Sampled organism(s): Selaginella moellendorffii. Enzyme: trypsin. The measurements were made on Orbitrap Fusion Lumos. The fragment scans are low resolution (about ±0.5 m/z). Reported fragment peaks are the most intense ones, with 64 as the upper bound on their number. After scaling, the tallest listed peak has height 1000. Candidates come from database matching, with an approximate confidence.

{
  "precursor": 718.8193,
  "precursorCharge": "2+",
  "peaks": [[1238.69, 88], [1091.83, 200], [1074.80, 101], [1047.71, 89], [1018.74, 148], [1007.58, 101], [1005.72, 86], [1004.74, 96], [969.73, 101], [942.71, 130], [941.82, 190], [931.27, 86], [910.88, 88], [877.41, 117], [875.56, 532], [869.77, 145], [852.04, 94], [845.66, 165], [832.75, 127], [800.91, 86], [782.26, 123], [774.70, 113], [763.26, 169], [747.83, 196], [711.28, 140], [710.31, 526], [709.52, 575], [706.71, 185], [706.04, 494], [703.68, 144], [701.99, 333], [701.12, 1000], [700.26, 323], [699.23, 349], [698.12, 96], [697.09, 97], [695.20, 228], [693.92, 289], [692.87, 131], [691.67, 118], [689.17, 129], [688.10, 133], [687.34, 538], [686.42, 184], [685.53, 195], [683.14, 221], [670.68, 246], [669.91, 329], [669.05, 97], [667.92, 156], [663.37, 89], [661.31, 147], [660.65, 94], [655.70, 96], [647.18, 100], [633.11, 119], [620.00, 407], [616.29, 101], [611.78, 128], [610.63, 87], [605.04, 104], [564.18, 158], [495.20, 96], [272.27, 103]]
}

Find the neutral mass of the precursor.
1435.624 Da = 2 × (m/z − 1.00728).

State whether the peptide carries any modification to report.
Yes. To be listed: oxidation on M3.

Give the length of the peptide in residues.
Peptide length = 13 residues.

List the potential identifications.
VVM(ox)SETDDNGTPR (firm)

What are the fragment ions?
272.27 y2 | 620.00 y11²⁺ | 663.37 b6 | 709.52 p-H2O²⁺ | 875.56 y8 | 1007.58 b9 | 1238.69 y11

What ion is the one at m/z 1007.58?
m/z 1007.58, ion b9, the first 9 residues (VVMSETDDN), charge 1+.